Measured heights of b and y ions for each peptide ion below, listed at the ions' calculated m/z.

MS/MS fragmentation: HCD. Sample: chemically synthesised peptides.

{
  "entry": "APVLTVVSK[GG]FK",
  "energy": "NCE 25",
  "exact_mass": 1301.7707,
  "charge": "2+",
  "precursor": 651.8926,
  "peaks": [[147.113,80,"y1"],[169.097,240,"b2"],[268.166,410,"b3"],[294.181,80,"y2"],[381.250,330,"b4"],[482.297,180,"b5"],[518.313,50,"y8^2"],[536.319,120,"y3"],[567.848,50,"y9^2"],[581.366,120,"b6"],[616.374,360,"y10^2"],[623.351,380,"y4"],[680.434,110,"b7"],[722.420,549,"y5"],[767.466,30,"b8"],[821.488,450,"y6"],[922.536,999,"y7"],[1009.604,40,"b9"],[1035.620,649,"y8"],[1134.688,240,"y9"]]
}

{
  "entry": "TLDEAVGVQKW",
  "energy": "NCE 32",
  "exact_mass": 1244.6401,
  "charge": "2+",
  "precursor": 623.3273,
  "peaks": [[205.097,120,"y1"],[215.139,569,"b2"],[330.166,330,"b3"],[333.192,569,"y2"],[459.209,130,"b4"],[461.251,270,"y3"],[530.246,180,"b5"],[560.319,100,"y4"],[617.341,729,"y5"],[629.314,40,"b6"],[686.336,60,"b7"],[716.409,410,"y6"],[785.404,40,"b8"],[787.446,360,"y7"],[916.489,230,"y8"],[1031.516,999,"y9"],[1144.600,20,"y10"]]
}

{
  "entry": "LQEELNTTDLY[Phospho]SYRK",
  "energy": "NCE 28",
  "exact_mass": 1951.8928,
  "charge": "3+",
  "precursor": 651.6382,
  "peaks": [[147.113,40,"y1"],[242.150,509,"b2"],[303.214,30,"y2"],[371.193,80,"b3"],[398.673,30,"y5^2"],[455.215,110,"y6^2"],[466.277,30,"y3"],[500.235,60,"b4"],[512.729,80,"y7^2"],[553.309,120,"y4"],[563.252,110,"y8^2"],[613.319,30,"b5"],[613.776,140,"y9^2"],[670.798,340,"y10^2"],[727.340,390,"y11^2"],[791.861,230,"y12^2"],[796.339,180,"y5"],[828.410,20,"b7"],[856.382,999,"y13^2"],[903.901,20,"b14^2"],[909.423,160,"y6"],[920.412,50,"y14^2"],[1024.450,250,"y7"],[1044.484,20,"b9"],[1125.498,200,"y8"],[1226.545,120,"y9"],[1340.588,80,"y10"],[1453.672,30,"y11"]]
}

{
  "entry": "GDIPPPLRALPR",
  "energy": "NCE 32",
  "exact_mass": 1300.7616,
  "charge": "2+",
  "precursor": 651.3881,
  "peaks": [[175.119,60,"y1"],[272.172,20,"y2"],[286.140,30,"b3"],[456.293,10,"y4"],[460.295,30,"y8^2"],[508.822,410,"y9^2"],[565.364,999,"y10^2"],[919.584,70,"y8"],[1016.636,40,"y9"],[1030.604,10,"b10"],[1127.657,10,"b11"]]
}

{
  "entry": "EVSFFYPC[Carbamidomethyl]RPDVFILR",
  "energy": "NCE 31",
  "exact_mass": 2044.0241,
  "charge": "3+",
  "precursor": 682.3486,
  "peaks": [[175.119,122,"y1"],[229.118,112,"b2"],[288.203,10,"y2"],[316.150,31,"b3"],[508.306,20,"y8^2"],[548.355,20,"y4"],[588.321,31,"y9^2"],[636.848,999,"y10^2"],[647.424,173,"y5"],[718.379,652,"y11^2"],[791.914,744,"y12^2"],[859.504,92,"y7"],[865.448,214,"y13^2"],[908.964,907,"y14^2"],[958.498,20,"y15^2"]]
}

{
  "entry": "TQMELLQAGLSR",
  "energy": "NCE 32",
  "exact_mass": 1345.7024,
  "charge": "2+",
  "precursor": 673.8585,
  "peaks": [[175.119,70,"y1"],[230.114,879,"b2"],[262.151,70,"y2"],[361.154,140,"b3"],[375.235,30,"y3"],[432.257,200,"y4"],[490.197,120,"b4"],[503.294,300,"y5"],[603.281,60,"b5"],[631.352,509,"y6"],[716.365,20,"b6"],[744.436,619,"y7"],[857.520,529,"y8"],[986.563,480,"y9"],[1117.603,999,"y10"]]
}

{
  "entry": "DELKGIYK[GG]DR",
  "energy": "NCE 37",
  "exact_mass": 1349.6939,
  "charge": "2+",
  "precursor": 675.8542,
  "peaks": [[175.119,140,"y1"],[245.077,300,"b2"],[290.146,20,"y2"],[358.161,20,"b3"],[497.277,100,"y7^2"],[532.284,60,"y3"],[543.277,40,"b5"],[695.347,240,"y4"],[808.431,130,"y5"],[819.425,20,"b7"],[865.453,999,"y6"],[993.548,270,"y7"],[1106.632,60,"y8"]]
}

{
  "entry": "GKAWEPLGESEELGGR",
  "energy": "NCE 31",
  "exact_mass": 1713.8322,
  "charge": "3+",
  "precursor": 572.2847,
  "peaks": [[175.119,120,"y1"],[186.124,120,"b2"],[201.627,20,"y4^2"],[232.140,90,"y2"],[257.161,30,"b3"],[286.645,30,"b5^2"],[289.162,909,"y3"],[330.669,10,"y6^2"],[335.171,120,"b6^2"],[374.185,30,"y7^2"],[391.713,20,"b7^2"],[402.246,789,"y4"],[420.224,20,"b8^2"],[443.240,140,"b4"],[484.745,40,"b9^2"],[531.289,999,"y5"],[572.283,859,"b5"],[657.304,40,"b12^2"],[660.331,440,"y6"],[669.336,150,"b6"],[747.363,889,"y7"],[782.420,250,"b7"],[839.441,200,"b8"],[876.406,130,"y8"],[933.427,749,"y9"],[968.484,210,"b9"],[1046.511,90,"y10"],[1055.516,80,"b10"],[1143.564,30,"y11"],[1184.558,70,"b11"],[1313.601,50,"b12"]]
}

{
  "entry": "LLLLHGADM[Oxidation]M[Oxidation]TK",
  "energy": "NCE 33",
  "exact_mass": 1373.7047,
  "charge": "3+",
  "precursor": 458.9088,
  "peaks": [[147.113,86,"y1"],[227.175,440,"b2"],[248.160,75,"y2"],[340.259,32,"b3"],[395.196,32,"y3"],[461.691,999,"y8^2"],[518.234,172,"y9^2"],[542.231,86,"y4"],[574.776,204,"y10^2"],[631.318,150,"y11^2"],[728.295,43,"y6"],[785.317,301,"y7"],[922.376,86,"y8"],[1035.460,21,"y9"]]
}

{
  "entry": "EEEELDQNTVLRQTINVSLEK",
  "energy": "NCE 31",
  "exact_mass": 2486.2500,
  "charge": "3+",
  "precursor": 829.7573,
  "peaks": [[147.113,180,"y1"],[259.092,579,"b2"],[276.155,110,"y2"],[388.135,110,"b3"],[389.239,110,"y3"],[476.271,220,"y4"],[517.178,60,"b4"],[575.340,60,"y5"],[594.341,130,"y10^2"],[650.883,150,"y11^2"],[689.383,140,"y6"],[700.417,140,"y12^2"],[750.941,150,"y13^2"],[802.467,70,"y7"],[807.962,260,"y14^2"],[871.992,470,"y15^2"],[929.505,999,"y16^2"],[986.047,579,"y17^2"],[1031.573,30,"y9"],[1050.568,300,"y18^2"],[1106.558,90,"b19^2"],[1115.090,320,"y19^2"],[1179.611,30,"y20^2"],[1300.758,40,"y11"]]
}

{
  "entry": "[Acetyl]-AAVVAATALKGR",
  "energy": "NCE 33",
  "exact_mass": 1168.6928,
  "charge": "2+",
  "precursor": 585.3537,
  "peaks": [[175.119,30,"y1"],[185.092,330,"b2"],[232.140,60,"y2"],[284.160,999,"b3"],[323.206,30,"y6^2"],[358.724,50,"y7^2"],[360.235,60,"y3"],[383.229,390,"b4"],[394.243,150,"y8^2"],[443.777,220,"y9^2"],[454.266,150,"b5"],[473.319,80,"y4"],[493.311,90,"y10^2"],[525.303,30,"b6"],[528.830,50,"y11^2"],[544.357,120,"y5"],[645.404,240,"y6"],[716.441,380,"y7"],[787.478,739,"y8"],[886.547,549,"y9"],[985.615,40,"y10"]]
}

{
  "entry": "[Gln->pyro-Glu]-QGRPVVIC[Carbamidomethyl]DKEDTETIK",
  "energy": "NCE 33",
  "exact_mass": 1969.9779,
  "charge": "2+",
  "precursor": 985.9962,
  "peaks": [[147.113,410,"y1"],[260.197,270,"y2"],[325.162,559,"b3"],[361.245,470,"y3"],[490.287,150,"y4"],[521.283,230,"b5"],[591.335,470,"y5"],[620.352,689,"b6"],[633.319,240,"b11^2"],[690.832,350,"b12^2"],[706.362,90,"y6"],[725.858,40,"y12^2"],[733.436,809,"b7"],[741.356,150,"b13^2"],[805.878,100,"b14^2"],[835.404,120,"y7"],[856.401,160,"b15^2"],[893.466,340,"b8"],[912.943,130,"b16^2"],[963.499,230,"y8"],[1008.493,999,"b9"],[1078.526,40,"y9"],[1136.588,170,"b10"],[1265.631,150,"b11"],[1351.641,70,"y11"],[1380.658,470,"b12"],[1481.705,60,"b13"],[1610.748,180,"b14"],[1646.831,60,"y14"]]
}

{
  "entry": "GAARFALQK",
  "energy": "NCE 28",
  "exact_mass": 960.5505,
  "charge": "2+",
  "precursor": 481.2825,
  "peaks": [[129.066,80,"b2"],[147.113,519,"y1"],[200.103,10,"b3"],[275.171,160,"y2"],[287.658,70,"b6^2"],[344.200,140,"b7^2"],[356.204,80,"b4"],[388.255,70,"y3"],[408.230,80,"b8^2"],[417.253,50,"y7^2"],[452.772,30,"y8^2"],[459.293,30,"y4"],[503.272,50,"b5"],[574.310,380,"b6"],[606.361,40,"y5"],[687.394,999,"b7"],[762.462,10,"y6"],[815.452,649,"b8"]]
}